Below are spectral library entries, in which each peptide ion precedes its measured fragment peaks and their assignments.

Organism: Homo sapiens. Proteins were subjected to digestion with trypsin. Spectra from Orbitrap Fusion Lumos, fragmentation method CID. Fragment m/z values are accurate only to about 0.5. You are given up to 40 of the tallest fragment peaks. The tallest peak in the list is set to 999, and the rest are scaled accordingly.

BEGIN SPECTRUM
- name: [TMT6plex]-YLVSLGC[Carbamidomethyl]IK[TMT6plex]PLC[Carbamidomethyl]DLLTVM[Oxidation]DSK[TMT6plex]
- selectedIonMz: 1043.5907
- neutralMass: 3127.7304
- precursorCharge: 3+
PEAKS
463.22   52 y(2)
605.28   25 b(3)
661.31   20
747.13   94 b(9)++
747.94   32
861.38   17
925.37   16 y(6)
989.72   111 b(13)++
990.49   61
998.01   16
1008.54   18
1016.68   47
1022.69   999 b(7)
1088.58   19
1102.77   47 b(15)++
1103.54   38
1130.76   23
1131.52   18
1144.37   18
1151.48   24 y(8)
1152.58   26
1153.66   43
1162.78   19
1163.54   22
1193.87   28
1194.65   27
1202.72   17
1263.10   33 y(18)++
1302.22   37
1312.70   22
1333.90   50 b(19)++
1334.69   68
1454.40   17
1455.35   26
1456.38   17
1487.30   34
1488.40   26
1573.73   19
1636.66   16
1637.69   26
END SPECTRUM
Certainty: 0.99